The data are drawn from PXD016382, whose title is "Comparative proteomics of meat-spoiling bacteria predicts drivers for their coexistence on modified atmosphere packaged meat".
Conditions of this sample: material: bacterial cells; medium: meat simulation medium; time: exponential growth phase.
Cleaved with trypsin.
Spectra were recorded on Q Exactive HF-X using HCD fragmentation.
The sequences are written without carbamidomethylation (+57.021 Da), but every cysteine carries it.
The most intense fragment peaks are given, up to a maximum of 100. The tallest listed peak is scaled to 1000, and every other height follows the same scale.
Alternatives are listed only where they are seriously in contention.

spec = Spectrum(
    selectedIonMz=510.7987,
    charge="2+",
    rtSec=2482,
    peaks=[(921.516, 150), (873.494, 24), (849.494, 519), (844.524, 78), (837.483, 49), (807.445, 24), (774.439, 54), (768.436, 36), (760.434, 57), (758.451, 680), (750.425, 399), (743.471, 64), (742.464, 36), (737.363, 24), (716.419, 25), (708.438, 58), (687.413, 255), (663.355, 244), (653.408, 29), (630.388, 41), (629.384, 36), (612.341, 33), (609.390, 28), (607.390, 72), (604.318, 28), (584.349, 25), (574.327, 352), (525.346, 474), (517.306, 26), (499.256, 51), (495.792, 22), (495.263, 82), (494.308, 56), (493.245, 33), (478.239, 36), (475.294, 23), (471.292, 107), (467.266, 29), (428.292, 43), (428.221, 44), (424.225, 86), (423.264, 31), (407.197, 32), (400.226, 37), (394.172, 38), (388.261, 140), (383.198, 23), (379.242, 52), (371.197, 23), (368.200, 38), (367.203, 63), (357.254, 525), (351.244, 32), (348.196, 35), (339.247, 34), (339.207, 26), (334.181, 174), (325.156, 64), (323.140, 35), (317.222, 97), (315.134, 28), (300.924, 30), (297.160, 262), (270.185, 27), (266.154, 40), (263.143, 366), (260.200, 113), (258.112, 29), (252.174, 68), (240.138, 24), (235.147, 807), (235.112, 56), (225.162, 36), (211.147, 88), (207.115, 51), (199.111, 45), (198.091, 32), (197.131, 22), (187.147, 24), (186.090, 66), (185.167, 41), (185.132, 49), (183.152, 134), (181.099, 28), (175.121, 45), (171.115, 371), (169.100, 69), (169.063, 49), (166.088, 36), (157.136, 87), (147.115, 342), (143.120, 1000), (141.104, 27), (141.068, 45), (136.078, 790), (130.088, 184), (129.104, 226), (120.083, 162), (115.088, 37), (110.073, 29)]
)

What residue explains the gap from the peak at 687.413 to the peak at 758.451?
The step is 71.038; alanine (A) has residue mass 71.037 and matches it.

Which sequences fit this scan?
* VYAIGEAGLK [99%]

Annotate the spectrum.
147.12 y1; 260.20 y2; 317.22 y3; 388.26 y4; 517.31 y5; 574.33 y6; 687.41 y7; 758.45 y8; 921.52 y9; 263.14 b2; 334.18 b3; 129.10 y1-H2O; 130.09 y1-NH3; 235.15 a2; 258.11 int. GEA; 348.20 int. YAI; 371.20 int. AIGE; 136.08 imm(Y)
Looks chimeric with: ANETLAYLK, charge 2, m/z 511.79; its peaks: 186.09 b2; 315.13 b3; 423.26 y3; 607.39 y5; 708.44 y6; 837.48 y7